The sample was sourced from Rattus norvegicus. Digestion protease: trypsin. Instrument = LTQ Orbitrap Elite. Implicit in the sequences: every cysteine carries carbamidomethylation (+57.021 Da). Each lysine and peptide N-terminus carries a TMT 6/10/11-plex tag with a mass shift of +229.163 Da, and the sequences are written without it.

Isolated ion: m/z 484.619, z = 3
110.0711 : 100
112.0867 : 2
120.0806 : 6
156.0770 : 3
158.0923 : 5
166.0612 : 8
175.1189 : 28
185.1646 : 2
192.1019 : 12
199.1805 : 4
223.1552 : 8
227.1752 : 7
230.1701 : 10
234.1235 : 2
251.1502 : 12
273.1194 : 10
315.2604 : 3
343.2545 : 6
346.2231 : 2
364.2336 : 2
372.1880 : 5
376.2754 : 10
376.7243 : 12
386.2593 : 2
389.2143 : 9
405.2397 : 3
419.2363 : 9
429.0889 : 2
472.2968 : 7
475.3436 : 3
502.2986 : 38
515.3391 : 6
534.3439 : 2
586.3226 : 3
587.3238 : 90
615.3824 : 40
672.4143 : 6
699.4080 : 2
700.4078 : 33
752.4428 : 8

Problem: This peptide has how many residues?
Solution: 10 residues in total.

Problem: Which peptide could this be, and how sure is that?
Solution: IEDIHLLVDR
Certainty: 99%

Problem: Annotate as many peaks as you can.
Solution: 110.07 -> Imm-H; 112.09 -> Imm-R-NH3; 158.09 -> y1-NH3; 175.12 -> y1; 199.18 -> int. LL-CO; 223.16 -> int. IH-CO; 227.18 -> int. LL; 230.17 -> cleaved tag; 251.15 -> int. IH; 273.12 -> y2-NH3; 315.26 -> a1; 343.25 -> b1; 364.23 -> int. IHL; 372.19 -> y3-NH3; 376.72 -> y6^2; 389.21 -> y3; 419.24 -> b5^2; 472.30 -> b2; 502.30 -> y4; 587.32 -> b3; 615.38 -> y5; 672.41 -> a4; 700.41 -> b4; 752.44 -> y6

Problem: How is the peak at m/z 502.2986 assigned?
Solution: m/z 502.2986 is y4: the last 4 residues (LVDR), charge 1+.

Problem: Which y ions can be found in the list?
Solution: y1, y3, y4, y5 and y6.

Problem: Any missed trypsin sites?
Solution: Count: 0.

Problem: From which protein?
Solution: Autotaxin (Enpp2, Q64610), residues 440 to 449.